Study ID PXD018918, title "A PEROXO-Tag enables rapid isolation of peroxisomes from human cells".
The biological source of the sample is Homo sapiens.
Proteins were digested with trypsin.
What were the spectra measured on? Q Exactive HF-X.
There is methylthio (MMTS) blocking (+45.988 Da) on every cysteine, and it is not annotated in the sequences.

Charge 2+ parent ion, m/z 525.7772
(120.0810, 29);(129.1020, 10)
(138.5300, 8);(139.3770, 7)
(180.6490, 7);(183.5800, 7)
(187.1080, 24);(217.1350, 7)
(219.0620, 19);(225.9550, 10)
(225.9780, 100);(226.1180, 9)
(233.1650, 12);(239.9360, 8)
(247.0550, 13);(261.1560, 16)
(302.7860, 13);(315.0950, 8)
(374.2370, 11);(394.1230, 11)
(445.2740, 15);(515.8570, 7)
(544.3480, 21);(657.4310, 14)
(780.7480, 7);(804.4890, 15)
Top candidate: CPFIVALNK 0.99
PTMs: only the fixed ones
Calculated monoisotopic mass: 1049.5402 Da
Error: -0.3 ppm
Share of listed intensity explained: 43%
Backbone bonds with an ion: 6 of 8
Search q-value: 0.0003
Species: Homo sapiens
Peak identities: y2 = 261.1560; y3 = 374.2370; y4 = 445.2740; y5 = 544.3480; y6 = 657.4310; y7 = 804.4890; b2 = 247.0550; b3 = 394.1230; y1-H2O = 129.1020; a2 = 219.0620; imm(F) = 120.0810